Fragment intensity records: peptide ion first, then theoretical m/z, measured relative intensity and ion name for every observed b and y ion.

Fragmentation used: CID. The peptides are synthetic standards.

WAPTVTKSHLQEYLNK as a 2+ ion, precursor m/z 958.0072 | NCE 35
374.240; 20 y3 / 537.303; 100 y4 / 555.293; 20 b5 / 656.340; 20 b6 / 666.346; 40 y5
730.399; 20 y12 2+ / 771.391; 30 b13 2+ / 780.923; 10 y13 2+ / 784.435; 30 b7 / 794.404; 50 y6
827.933; 50 b14 2+ / 829.449; 1000 y14 2+ / 864.968; 60 y15 2+ / 871.467; 40 b8 / 884.954; 120 b15 2+
907.488; 50 y7 / 1008.526; 30 b9 / 1044.547; 70 y8 / 1121.610; 60 b10 / 1131.579; 170 y9
1249.669; 40 b11 / 1259.674; 50 y10 / 1360.722; 120 y11 / 1378.711; 60 b12 / 1459.790; 20 y12
1541.775; 30 b13 / 1654.859; 40 b14 / 1657.891; 20 y14

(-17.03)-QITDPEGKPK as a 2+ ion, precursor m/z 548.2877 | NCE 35
225.123; 50 b2 / 244.166; 130 y2 / 326.171; 100 b3 / 328.192; 730 y6 2+ / 372.261; 20 y3
385.706; 70 y7 2+ / 429.282; 210 y4 / 436.230; 140 y8 2+ / 441.198; 140 b4 / 538.251; 30 b5
558.325; 60 y5 / 655.377; 1000 y6 / 667.293; 40 b6 / 724.315; 20 b7 / 770.404; 80 y7
871.452; 20 y8

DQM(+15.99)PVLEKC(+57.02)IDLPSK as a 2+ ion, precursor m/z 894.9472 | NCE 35
331.198; 398 y3 / 391.128; 120 b3 / 444.282; 1000 y4 / 488.181; 24 b4 / 545.284; 24 y9 2+
559.309; 120 y5 / 587.249; 60 b5 / 601.826; 12 y10 2+ / 651.360; 24 y11 2+ / 672.393; 60 y6
673.310; 60 b11 2+ / 700.333; 470 b6 / 729.852; 48 b12 2+ / 773.404; 410 y13 2+ / 778.378; 72 b13 2+
821.894; 145 b14 2+ / 829.376; 518 b7 / 832.423; 193 y7 / 837.434; 952 y14 2+ / 957.471; 36 b8
960.518; 265 y8 / 1089.561; 301 y9 / 1117.502; 24 b9 / 1202.645; 241 y10 / 1230.586; 108 b10
1301.713; 36 y11 / 1345.613; 964 b11 / 1398.766; 675 y12 / 1458.697; 361 b12 / 1545.802; 60 y13
1642.781; 24 b14

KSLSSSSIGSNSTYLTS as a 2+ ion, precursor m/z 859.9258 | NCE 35
320.182; 40 y3 / 329.218; 20 b3 / 395.719; 10 b8 2+ / 416.250; 40 b4 / 467.746; 10 b10 2+
483.245; 30 y4 / 503.282; 50 b5 / 524.767; 20 b11 2+ / 568.283; 20 b12 2+ / 584.293; 20 y5
590.314; 80 b6 / 618.807; 40 b13 2+ / 671.325; 40 y6 / 677.346; 130 b7 / 700.339; 30 b14 2+
756.881; 350 b15 2+ / 785.368; 130 y7 / 790.430; 640 b8 / 807.404; 1000 b16 2+ / 847.452; 60 b9
872.400; 20 y8 / 929.421; 360 y9 / 934.484; 70 b10 / 1042.505; 110 y10 / 1048.527; 110 b11
1129.537; 60 y11 / 1135.559; 80 b12 / 1216.569; 80 y12 / 1236.607; 160 b13 / 1303.601; 30 y13
1390.633; 30 y14 / 1399.670; 250 b14 / 1512.754; 120 b15

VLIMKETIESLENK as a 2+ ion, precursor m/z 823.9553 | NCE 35
261.156; 100 y2 / 326.244; 150 b3 / 390.198; 60 y3 / 457.284; 90 b4 / 464.780; 20 b8 2+
503.282; 110 y4 / 529.302; 10 b9 2+ / 572.818; 40 b10 2+ / 585.379; 70 b5 / 590.314; 420 y5
595.817; 180 y10 2+ / 629.360; 30 b11 2+ / 661.337; 260 y11 2+ / 714.422; 230 b6 / 717.879; 750 y12 2+
719.357; 400 y6 / 750.903; 40 b13 2+ / 774.421; 150 y13 2+ / 815.470; 580 b7 / 832.441; 150 y7
928.554; 210 b8 / 933.489; 520 y8 / 1057.596; 310 b9 / 1062.531; 1000 y9 / 1144.628; 80 b10
1190.626; 540 y10 / 1257.712; 110 b11 / 1321.667; 390 y11 / 1386.755; 190 b12 / 1434.751; 130 y12
1500.798; 100 b13

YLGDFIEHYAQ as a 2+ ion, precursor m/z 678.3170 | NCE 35
218.114; 40 y2 / 277.155; 230 b2 / 334.176; 50 b3 / 381.177; 80 y3 / 449.203; 190 b4
454.219; 20 y7 2+ / 488.232; 30 b8 2+ / 518.236; 200 y4 / 540.243; 130 y9 2+ / 569.764; 70 b9 2+
596.271; 290 b5 / 596.785; 110 y10 2+ / 605.282; 350 b10 2+ / 647.278; 460 y5 / 709.356; 130 b6
760.362; 300 y6 / 838.398; 250 b7 / 907.431; 300 y7 / 975.457; 90 b8 / 1022.458; 90 y8
1079.479; 950 y9 / 1138.520; 140 b9 / 1192.563; 60 y10 / 1209.557; 1000 b10

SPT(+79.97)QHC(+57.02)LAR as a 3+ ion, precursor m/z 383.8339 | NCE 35
175.119; 100 y1 / 185.092; 1000 b2 / 246.156; 200 y2 / 260.139; 200 y4 2+ / 316.115; 367 b5 2+
328.668; 367 y5 2+ / 359.240; 300 y3 / 366.106; 433 b3 / 392.698; 100 y6 2+ / 396.131; 100 b6 2+
483.205; 766 y7 2+ / 494.165; 33 b4 / 519.271; 533 y4 / 531.731; 533 y8 2+ / 631.224; 67 b5
656.330; 33 y5

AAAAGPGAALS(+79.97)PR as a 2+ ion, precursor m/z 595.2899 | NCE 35
175.119; 20 y1 / 214.119; 110 b3 / 272.172; 290 y2 / 285.156; 130 b4 / 342.177; 310 b5
424.705; 110 y8 2+ / 439.170; 360 y3 / 453.216; 140 y9 2+ / 488.734; 370 y10 2+ / 496.251; 110 b7
524.253; 520 y11 2+ / 552.254; 210 y4 / 559.771; 70 y12 2+ / 567.289; 1000 b8 / 623.291; 320 y5
638.326; 100 b9 / 694.328; 100 y6 / 751.350; 300 y7 / 848.403; 830 y8 / 905.424; 470 y9
918.408; 30 b11 / 976.461; 90 y10 / 1047.498; 20 y11

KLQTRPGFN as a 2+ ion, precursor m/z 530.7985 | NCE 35
242.186; 133 b2 / 370.245; 67 b3 / 434.203; 433 y4 / 464.772; 267 b8 2+ / 466.751; 67 y8 2+
471.293; 67 b4 / 590.305; 133 y5 / 627.394; 467 b5 / 691.352; 533 y6 / 819.411; 1000 y7
928.536; 33 b8 / 932.495; 933 y8